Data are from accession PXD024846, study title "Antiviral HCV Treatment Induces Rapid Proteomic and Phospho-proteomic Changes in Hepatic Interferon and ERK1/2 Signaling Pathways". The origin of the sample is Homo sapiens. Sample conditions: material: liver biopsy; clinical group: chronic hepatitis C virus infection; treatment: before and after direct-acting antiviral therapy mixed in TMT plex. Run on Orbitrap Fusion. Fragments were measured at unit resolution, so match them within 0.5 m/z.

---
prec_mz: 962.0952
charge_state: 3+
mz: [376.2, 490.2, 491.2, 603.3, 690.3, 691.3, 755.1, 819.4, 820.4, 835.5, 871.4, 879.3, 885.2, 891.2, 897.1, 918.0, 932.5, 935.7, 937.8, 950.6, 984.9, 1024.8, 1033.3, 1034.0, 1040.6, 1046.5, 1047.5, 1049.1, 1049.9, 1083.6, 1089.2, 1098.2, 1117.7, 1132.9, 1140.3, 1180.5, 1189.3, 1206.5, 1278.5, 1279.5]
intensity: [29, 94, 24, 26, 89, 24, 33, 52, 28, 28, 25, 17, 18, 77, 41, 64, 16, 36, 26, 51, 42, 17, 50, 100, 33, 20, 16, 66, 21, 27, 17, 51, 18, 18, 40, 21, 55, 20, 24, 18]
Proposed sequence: unknown
Neutral mass: 2883.264 Da